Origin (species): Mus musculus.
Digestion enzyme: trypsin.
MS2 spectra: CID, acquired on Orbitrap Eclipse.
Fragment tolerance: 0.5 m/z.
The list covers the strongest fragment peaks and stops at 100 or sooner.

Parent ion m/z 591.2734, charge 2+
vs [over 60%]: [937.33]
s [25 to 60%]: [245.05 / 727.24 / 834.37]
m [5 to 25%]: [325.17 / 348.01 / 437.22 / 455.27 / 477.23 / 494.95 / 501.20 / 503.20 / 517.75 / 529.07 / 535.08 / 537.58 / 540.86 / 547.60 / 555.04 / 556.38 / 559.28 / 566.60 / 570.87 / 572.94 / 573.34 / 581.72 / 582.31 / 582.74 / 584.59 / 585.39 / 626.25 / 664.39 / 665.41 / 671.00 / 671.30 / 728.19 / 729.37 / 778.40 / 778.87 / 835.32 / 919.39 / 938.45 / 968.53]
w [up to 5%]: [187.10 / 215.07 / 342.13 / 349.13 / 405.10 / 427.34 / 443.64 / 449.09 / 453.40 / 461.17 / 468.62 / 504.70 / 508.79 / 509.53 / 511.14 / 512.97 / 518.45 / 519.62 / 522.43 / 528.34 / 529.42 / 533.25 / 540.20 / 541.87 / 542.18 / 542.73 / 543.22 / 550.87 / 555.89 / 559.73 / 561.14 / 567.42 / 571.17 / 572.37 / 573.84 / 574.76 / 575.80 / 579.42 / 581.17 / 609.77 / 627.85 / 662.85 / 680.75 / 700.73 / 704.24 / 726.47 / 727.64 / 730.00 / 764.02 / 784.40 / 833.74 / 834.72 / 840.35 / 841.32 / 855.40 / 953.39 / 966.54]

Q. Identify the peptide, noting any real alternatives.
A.
#1 EVLITDYCPE 99%

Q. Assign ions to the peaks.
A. y2 at 245.05, b3 at 342.13, y3 at 348.01, a4 at 427.34, b4-H2O at 437.22, b4 at 455.27, y4 at 511.14, b5 at 556.38, prec-H2O++ at 582.31, y5 at 626.25, b6 at 671.30, y6 at 727.24, b7 at 834.37, y7 at 840.35, y7 isotope at 841.32, b8-H2O at 919.39, b8 at 937.33, b8 isotope at 938.45, y8 at 953.39

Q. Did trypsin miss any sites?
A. No.